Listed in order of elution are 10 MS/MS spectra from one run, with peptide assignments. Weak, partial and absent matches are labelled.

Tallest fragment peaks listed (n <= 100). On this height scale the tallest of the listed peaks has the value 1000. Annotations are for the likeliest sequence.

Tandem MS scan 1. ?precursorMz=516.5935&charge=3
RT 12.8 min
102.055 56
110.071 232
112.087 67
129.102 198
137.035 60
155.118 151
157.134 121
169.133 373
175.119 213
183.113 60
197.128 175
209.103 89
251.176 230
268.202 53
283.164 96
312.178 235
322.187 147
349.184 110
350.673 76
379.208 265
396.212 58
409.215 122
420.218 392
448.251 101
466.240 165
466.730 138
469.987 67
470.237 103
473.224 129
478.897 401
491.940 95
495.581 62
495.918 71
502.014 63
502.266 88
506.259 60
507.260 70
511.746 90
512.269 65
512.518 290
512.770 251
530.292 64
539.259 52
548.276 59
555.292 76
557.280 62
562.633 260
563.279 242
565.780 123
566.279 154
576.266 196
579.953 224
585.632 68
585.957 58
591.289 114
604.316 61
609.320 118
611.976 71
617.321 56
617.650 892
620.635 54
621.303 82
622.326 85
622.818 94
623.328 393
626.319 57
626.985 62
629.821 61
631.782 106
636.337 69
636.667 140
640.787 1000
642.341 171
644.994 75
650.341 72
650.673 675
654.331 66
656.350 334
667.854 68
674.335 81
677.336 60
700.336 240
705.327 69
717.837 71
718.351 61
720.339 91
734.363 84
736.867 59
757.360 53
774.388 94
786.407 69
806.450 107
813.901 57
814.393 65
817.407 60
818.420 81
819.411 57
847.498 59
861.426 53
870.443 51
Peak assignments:
175.119: y1
283.164: y4^2
396.212: y6^2
511.746: y8^2
576.266: y9^2
640.787: y10^2
268.202: b2
757.360: b6
677.336: y5-NH3
774.388: y6-NH3
631.782: y10-H2O^2
251.176: b2-NH3
636.337: b5-H2O
102.055: imm(E)
112.087: imm(R-NH3)
Proposed peptide: (+26.02)-LKEEQCPEAYRR
Assignment confidence: 60%

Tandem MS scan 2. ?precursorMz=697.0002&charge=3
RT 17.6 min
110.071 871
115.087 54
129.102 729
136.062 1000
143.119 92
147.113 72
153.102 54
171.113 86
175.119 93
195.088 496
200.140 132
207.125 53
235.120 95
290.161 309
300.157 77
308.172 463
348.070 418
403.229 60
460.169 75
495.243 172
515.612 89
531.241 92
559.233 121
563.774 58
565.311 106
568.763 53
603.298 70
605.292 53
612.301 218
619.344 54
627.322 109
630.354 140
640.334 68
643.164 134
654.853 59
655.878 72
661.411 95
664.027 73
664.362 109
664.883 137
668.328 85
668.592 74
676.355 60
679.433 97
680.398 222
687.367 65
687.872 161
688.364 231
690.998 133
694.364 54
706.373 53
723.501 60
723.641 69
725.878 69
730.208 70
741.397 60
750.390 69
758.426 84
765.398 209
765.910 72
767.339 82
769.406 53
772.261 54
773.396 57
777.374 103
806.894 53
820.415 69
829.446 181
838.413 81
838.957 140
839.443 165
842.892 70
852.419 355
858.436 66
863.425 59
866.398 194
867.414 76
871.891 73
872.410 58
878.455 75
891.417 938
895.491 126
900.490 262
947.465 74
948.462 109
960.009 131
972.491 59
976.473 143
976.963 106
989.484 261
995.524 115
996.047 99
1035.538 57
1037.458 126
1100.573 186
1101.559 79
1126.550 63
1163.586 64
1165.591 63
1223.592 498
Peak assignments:
175.119: y1
565.311: y5
694.364: y6
765.398: y7
852.419: y8
989.484: y9
495.243: y9^2
1126.550: y10
563.774: y10^2
1223.592: y11
612.301: y11^2
777.374: y14^2
842.892: y15^2
891.417: y16^2
976.473: y18^2
195.088: b2
308.172: b3
767.339: b7
866.398: b8
676.355: y6-H2O
603.298: y11-H2O^2
290.161: b3-H2O
838.413: a8
690.998: precursor-H2O^3
143.119: GI-CO internal
171.113: GI internal
207.125: PH-CO internal
235.120: PH internal
460.169: PMC(+71.04)G internal
110.071: imm(H)
Proposed peptide: HGIPMC(+71.04)GVPHHSAEGYIGR
Assignment confidence: 70%

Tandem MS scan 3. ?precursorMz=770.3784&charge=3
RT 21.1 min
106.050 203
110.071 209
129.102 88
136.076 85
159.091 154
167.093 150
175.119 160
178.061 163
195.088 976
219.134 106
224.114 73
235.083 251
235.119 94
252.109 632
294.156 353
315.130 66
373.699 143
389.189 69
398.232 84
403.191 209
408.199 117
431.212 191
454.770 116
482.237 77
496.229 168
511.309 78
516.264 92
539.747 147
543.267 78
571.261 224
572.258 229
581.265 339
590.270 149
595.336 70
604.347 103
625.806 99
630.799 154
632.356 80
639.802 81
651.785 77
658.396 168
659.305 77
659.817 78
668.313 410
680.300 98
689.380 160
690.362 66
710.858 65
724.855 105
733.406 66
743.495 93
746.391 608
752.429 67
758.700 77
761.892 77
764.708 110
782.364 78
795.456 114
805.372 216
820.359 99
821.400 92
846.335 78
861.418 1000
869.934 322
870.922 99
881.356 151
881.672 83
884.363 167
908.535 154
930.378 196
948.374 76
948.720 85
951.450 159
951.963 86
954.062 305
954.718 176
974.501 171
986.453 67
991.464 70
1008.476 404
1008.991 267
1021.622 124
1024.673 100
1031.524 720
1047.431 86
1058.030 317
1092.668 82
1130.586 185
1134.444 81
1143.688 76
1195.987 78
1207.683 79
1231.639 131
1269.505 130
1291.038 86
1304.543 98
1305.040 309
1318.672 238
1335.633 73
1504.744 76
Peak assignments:
175.119: y1
632.356: y7
746.391: y9
373.699: y9^2
861.418: y10
431.212: y10^2
974.501: y11
1031.524: y12
516.264: y12^2
1130.586: y13
1231.639: y14
1318.672: y15
1504.744: y16
821.400: y17^2
869.934: y18^2
1008.476: y20^2
1058.030: y21^2
195.088: b2
294.156: b3
408.199: b4
571.261: b5
668.313: b6
805.372: b7
403.191: b7^2
991.464: b8
496.229: b8^2
539.747: b9^2
590.270: b10^2
639.802: b11^2
1335.633: b12
724.855: b13^2
782.364: b14^2
581.265: b10-H2O^2
630.799: b11-H2O^2
659.305: b12-H2O^2
167.093: a2
543.267: a5
764.708: precursor-NH3^3
235.119: PH internal
110.071: imm(H)
136.076: imm(Y)
159.091: imm(W)
Proposed peptide: GHVNYPHWSTVGLN(+0.98)GGGGGTGKR
Assignment confidence: 99%

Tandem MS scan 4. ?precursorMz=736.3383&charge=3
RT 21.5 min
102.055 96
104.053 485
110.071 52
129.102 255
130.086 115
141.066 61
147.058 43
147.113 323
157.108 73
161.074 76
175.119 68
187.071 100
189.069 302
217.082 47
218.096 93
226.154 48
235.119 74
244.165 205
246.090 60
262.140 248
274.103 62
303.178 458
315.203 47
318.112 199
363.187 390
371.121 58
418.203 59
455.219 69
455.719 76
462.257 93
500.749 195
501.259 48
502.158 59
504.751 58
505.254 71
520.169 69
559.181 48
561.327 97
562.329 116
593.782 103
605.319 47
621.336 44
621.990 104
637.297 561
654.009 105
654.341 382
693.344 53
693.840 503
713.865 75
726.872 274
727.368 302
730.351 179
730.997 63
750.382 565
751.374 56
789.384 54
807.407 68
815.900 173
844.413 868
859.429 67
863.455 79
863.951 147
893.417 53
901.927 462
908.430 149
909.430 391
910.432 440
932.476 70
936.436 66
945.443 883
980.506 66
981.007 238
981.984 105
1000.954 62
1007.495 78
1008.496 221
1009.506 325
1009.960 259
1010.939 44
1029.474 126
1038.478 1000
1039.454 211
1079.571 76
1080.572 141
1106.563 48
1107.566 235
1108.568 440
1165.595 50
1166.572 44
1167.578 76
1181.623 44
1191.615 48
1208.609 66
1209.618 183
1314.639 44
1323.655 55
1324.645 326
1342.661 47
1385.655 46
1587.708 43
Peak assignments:
175.119: y1
303.178: y3
418.203: y4
730.351: y7
500.749: y9^2
593.782: y11^2
637.297: y12^2
693.840: y13^2
750.382: y14^2
815.900: y15^2
844.413: y16^2
901.927: y17^2
945.443: y18^2
1009.960: y19^2
1038.478: y20^2
189.069: b2
318.112: b3
520.169: b5
157.108: y1-H2O
893.417: y17-NH3^2
936.436: y18-H2O^2
1000.954: y19-H2O^2
1029.474: y20-H2O^2
502.158: b5-H2O
559.181: b6-H2O
161.074: a2
187.071: GE internal
217.082: ES internal
274.103: GES internal
102.055: imm(E)
104.053: imm(M)
Proposed peptide: MGESDGMLISADRNPNTN(+0.98)GAR
Assignment confidence: 90%

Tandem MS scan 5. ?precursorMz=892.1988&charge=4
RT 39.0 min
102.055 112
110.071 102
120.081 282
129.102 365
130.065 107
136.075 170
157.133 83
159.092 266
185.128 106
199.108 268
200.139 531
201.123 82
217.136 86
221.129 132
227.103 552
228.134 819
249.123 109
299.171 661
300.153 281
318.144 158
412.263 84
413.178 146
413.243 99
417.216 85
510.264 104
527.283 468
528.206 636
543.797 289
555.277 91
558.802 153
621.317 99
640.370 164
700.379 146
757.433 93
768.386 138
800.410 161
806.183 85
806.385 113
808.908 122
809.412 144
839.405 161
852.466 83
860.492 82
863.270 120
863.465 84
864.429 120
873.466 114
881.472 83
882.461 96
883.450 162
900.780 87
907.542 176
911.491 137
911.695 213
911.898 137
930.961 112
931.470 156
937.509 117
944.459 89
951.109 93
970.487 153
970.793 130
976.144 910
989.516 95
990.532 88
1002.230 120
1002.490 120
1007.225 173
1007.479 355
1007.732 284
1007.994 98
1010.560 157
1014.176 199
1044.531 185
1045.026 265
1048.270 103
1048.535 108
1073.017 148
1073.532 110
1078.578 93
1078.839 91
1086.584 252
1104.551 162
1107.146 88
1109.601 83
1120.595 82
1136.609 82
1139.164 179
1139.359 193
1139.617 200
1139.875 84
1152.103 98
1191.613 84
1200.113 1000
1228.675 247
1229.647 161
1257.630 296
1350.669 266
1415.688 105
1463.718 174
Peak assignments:
907.542: y8
1010.560: y9
1044.531: y19^2
1200.113: y22^2
800.410: y22^3
1257.630: y23^2
1350.669: y24^2
900.780: y24^3
1463.718: y26^2
976.144: y26^3
228.134: b2
299.171: b3
527.283: b5
640.370: b6
129.102: y1-H2O
1191.613: y22-NH3^2
200.139: a2
300.153: ALD internal
413.243: LALD internal
528.206: PEWD internal
102.055: imm(E)
110.071: imm(H)
159.092: imm(W)
1045.026: y19^2 isotope
Proposed peptide: NLALDLPEWDPTLCIQC(+71.04)GKCTAVCPHAVIRSK
Assignment confidence: 35%

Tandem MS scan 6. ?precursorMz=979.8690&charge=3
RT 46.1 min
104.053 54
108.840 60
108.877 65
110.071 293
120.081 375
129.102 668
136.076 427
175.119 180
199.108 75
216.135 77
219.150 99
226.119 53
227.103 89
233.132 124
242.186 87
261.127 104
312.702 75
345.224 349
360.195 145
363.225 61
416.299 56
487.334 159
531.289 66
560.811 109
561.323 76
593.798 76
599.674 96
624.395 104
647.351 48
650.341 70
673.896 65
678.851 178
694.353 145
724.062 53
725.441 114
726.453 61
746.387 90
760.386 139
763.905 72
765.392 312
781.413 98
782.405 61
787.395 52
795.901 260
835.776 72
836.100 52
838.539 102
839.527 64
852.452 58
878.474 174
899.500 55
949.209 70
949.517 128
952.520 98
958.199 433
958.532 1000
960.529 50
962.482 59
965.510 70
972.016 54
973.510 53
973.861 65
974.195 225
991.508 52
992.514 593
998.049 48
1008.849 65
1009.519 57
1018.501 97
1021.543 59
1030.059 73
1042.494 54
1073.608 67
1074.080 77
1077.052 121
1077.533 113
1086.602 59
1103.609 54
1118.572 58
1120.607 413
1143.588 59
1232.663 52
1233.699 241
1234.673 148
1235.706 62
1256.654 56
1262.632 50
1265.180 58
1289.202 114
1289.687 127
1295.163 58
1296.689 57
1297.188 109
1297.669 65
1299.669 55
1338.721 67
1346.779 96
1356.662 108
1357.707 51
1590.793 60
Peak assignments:
175.119: y1
345.224: y3
531.289: y5
694.353: y6
765.392: y7
878.474: y8
992.514: y9
1120.607: y10
560.811: y10^2
1233.699: y11
1346.779: y12
673.896: y12^2
1073.608: y20^2
1289.202: y24^2
1338.721: y25^2
261.127: b2
360.195: b3
1018.501: b9
593.798: b11^2
1299.669: b12
650.341: b12^2
678.851: b13^2
760.386: b14^2
1590.793: b15
795.901: b15^2
852.452: b16^2
1030.059: b19^2
1086.602: b20^2
1296.689: b24^2
787.395: b15-NH3^2
1021.543: b19-NH3^2
233.132: a2
958.199: precursor-CH4SO^3
973.861: precursor-NH3^3
242.186: LK internal
104.053: imm(M)
136.076: imm(Y)
958.532: precursor-CH4SO^3 isotope
974.195: precursor-NH3^3 isotope
1297.188: b24^2 isotope
Proposed peptide: M(+15.99)LVNTTDRAPALGYAILKNLAYADGLR isolated at M+1
Assignment confidence: 99%

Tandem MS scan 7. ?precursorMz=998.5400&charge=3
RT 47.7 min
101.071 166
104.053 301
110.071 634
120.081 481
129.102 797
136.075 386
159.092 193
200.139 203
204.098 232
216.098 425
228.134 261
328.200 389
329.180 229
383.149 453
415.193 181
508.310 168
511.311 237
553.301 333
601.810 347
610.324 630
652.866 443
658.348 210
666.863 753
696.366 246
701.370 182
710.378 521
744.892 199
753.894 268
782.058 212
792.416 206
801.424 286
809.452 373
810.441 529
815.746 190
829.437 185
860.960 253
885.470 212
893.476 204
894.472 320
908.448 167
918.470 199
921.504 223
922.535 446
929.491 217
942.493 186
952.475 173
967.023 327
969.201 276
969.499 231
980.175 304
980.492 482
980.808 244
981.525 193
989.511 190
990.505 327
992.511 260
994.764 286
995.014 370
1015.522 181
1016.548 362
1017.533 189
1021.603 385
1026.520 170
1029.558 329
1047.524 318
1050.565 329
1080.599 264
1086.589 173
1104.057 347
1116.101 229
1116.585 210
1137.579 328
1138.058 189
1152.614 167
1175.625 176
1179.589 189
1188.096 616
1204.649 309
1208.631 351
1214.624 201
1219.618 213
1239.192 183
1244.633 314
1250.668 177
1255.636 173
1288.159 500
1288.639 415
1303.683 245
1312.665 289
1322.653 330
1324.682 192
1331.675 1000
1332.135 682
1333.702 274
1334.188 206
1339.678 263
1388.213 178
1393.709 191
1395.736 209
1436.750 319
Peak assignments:
204.098: y2
1333.702: y26^2
200.139: b2
328.200: b3
696.366: b7
809.452: b8
922.535: b9
1021.603: b10
511.311: b10^2
1026.520: b20^2
1303.683: b25^2
1395.736: b27^2
1324.682: y26-H2O^2
792.416: b8-NH3
1393.709: b14-H2O
101.071: imm(Q)
104.053: imm(M)
110.071: imm(H)
120.081: imm(F)
Proposed peptide: KAQPGDVILVMSN(+0.98)GGFEGIHAKLLEALNA
Assignment confidence: 50%

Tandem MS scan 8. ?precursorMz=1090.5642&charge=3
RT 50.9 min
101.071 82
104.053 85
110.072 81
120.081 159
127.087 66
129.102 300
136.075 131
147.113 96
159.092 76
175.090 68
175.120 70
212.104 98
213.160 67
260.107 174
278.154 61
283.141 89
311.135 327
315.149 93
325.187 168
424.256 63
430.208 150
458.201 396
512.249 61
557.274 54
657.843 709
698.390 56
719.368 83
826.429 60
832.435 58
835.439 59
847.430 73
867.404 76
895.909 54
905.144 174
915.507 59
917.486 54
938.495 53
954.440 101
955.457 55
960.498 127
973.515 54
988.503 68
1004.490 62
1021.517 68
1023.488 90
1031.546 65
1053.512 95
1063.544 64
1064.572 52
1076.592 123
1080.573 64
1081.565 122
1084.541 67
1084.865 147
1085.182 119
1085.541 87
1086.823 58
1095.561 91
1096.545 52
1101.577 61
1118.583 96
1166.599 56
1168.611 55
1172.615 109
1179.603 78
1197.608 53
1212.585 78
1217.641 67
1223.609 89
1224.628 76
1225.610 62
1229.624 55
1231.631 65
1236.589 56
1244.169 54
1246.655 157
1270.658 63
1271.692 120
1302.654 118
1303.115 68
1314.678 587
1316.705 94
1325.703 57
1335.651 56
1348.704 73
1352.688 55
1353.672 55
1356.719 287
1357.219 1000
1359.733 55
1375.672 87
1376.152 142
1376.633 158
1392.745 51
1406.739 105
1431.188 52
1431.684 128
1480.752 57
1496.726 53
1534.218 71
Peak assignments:
175.120: y1
719.368: y6
847.430: y7
960.498: y8
1031.546: y9
1118.583: y10
1246.655: y11
1359.733: y12
915.507: y18^2
1270.658: y26^2
1406.739: y29^2
1212.585: b14
1325.703: b15
1229.624: y11-NH3
101.071: a2
1084.541: precursor-H2O^3
Proposed peptide: GACIIGQSGGPTAVIN(+0.98)ASALGAIQSALQSEQVTR
Assignment confidence: 70%
Alternatives: GACIIGQSGGPTAVINASALGAIQSALQSEQVTR isolated at M+1, probability 5%
A deamidated peptide is hard to tell from a heavier isotope of the unmodified one.

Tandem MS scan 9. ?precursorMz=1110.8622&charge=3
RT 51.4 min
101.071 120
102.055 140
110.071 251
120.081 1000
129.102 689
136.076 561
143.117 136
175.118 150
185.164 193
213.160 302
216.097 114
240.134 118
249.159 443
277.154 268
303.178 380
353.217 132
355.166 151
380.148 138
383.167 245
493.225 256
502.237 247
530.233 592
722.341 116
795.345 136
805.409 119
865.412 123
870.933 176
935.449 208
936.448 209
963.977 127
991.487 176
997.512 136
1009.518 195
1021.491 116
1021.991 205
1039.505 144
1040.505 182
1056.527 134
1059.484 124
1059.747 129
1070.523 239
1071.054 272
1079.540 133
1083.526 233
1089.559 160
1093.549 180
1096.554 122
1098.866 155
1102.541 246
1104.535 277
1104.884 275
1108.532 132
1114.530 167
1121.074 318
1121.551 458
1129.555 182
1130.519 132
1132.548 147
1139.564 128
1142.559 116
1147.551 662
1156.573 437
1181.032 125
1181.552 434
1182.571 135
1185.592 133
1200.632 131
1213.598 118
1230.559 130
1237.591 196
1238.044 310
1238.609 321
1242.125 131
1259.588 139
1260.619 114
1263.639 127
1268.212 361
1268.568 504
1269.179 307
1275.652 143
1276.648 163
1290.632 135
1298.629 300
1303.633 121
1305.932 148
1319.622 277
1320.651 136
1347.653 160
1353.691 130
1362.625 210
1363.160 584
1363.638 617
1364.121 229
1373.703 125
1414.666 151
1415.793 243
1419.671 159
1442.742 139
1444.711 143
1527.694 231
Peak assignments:
1009.518: y9
1442.742: y13
963.977: y18^2
1021.491: y19^2
1130.519: y21^2
1181.032: y22^2
1237.591: y23^2
1362.625: y25^2
277.154: b2
493.225: b4
1070.523: b9
129.102: y1-H2O
1139.564: y10-NH3
1353.691: y12-H2O
249.159: a2
1104.535: precursor-H2O^3
101.071: imm(Q)
120.081: imm(F)
136.076: imm(Y)
1021.991: y19^2 isotope
Proposed peptide: IYTDISYLTCDDQLGADASQFFNSVTGRTK isolated at M+1
Assignment confidence: 80%

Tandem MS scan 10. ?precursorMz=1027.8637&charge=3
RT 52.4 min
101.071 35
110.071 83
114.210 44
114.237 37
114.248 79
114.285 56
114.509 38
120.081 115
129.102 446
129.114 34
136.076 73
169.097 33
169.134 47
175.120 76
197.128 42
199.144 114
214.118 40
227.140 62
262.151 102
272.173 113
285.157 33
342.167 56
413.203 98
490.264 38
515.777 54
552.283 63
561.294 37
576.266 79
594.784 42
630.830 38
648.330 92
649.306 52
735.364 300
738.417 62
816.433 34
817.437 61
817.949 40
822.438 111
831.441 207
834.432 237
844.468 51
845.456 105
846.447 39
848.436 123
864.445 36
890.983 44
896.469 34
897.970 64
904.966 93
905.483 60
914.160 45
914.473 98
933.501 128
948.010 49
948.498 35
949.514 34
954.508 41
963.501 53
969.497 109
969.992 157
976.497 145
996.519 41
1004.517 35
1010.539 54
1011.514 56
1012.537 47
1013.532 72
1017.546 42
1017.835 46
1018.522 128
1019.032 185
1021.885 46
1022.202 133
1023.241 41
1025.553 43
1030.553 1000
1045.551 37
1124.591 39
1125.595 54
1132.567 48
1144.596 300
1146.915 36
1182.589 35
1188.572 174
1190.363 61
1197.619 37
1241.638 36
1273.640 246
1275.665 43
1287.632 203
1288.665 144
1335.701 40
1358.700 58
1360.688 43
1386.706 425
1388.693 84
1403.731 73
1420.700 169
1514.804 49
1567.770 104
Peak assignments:
175.120: y1
262.151: y2
490.264: y4
561.294: y5
648.330: y6
735.364: y7
834.432: y8
933.501: y9
1030.553: y10
515.777: y10^2
1144.596: y11
1273.640: y12
1420.700: y13
1567.770: y14
848.436: y15^2
897.970: y16^2
227.140: b2
342.167: b3
413.203: b4
576.266: b5
845.456: b7
976.497: b8
1188.572: b10
594.784: b10^2
1287.632: b11
1386.706: b12
1514.804: b13
831.441: b14^2
904.966: b15^2
969.497: b16^2
1124.591: b19^2
816.433: y8-H2O
1012.537: y10-H2O
1013.532: y10-NH3
996.519: y18-NH3^2
822.438: b14-H2O^2
896.469: b15-NH3^2
199.144: a2
948.498: a8
1022.202: precursor-NH3^3
169.134: PV-CO internal
197.128: PV internal
552.283: KFFE internal
120.081: imm(F)
129.114: imm(R)
136.076: imm(Y)
969.992: b16^2 isotope
Proposed peptide: (+26.02)-SLDAYLRMPDVVKFFENPVVSSAVESR
Assignment confidence: 85%

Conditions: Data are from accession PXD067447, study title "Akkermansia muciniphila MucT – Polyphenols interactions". This one is from Akkermansia muciniphila ATCC BAA-835. Conditions of this sample: strain: MucT (ATCC BAA-835); material: cells; medium: basal medium; treatment: vehicle control; time: 21 h. Enzymatic digestion was performed using trypsin. Acquisition details: instrument Orbitrap Exploris 480, fragmentation HCD.